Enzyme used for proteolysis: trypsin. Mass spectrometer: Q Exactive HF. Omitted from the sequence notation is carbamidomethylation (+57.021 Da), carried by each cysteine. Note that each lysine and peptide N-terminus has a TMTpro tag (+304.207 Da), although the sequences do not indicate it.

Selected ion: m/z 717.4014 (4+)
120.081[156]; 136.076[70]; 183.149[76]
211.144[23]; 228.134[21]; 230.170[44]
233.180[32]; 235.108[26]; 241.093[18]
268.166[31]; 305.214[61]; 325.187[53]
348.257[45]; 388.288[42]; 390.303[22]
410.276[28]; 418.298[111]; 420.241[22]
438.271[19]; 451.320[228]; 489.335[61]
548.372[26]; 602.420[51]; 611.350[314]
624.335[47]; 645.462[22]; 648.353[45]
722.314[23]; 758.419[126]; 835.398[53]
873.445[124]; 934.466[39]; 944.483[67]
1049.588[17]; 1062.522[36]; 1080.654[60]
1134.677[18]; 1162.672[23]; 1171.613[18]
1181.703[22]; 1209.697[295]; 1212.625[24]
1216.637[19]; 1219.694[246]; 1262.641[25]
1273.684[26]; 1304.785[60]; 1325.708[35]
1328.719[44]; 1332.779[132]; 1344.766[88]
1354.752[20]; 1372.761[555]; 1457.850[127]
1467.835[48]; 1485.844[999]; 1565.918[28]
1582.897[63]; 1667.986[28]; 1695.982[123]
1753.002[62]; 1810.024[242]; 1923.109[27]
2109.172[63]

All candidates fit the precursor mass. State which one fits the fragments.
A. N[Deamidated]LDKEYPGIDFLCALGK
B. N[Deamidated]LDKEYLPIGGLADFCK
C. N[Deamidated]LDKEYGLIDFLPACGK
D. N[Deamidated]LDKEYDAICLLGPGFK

B, namely N[Deamidated]LDKEYLPIGGLADFCK. Matching b and y ions: 6 for A, 18 for B, 6 for C and 6 for D.

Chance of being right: 0.99
Assigned peaks:
| m/z | ion |
|---|---|
| 120.081 | Imm-F |
| 136.076 | Imm-Y |
| 183.149 | LP-CO internal |
| 211.144 | LP internal |
| 228.134 | IGG internal |
| 268.166 | PIG internal |
| 305.214 | tag ion |
| 325.187 | PIGG internal |
| 420.241 | b1 |
| 438.271 | PIGGL internal |
| 451.320 | y1 |
| 611.350 | y2 |
| 648.353 | b3 |
| 758.419 | y3 |
| 873.445 | y4 |
| 944.483 | y5 |
| 1080.654 | b4 |
| 1171.613 | y8 |
| 1181.703 | a5 |
| 1209.697 | b5 |
| 1344.766 | a6 |
| 1354.752 | b6-H2O |
| 1372.761 | b6 |
| 1457.850 | a7 |
| 1467.835 | b7-H2O |
| 1485.844 | b7 |
| 1582.897 | b8 |
| 1667.986 | a9 |
| 1695.982 | b9 |
| 1753.002 | b10 |
| 1810.024 | b11 |
| 1923.109 | b12 |
| 2109.172 | b14 |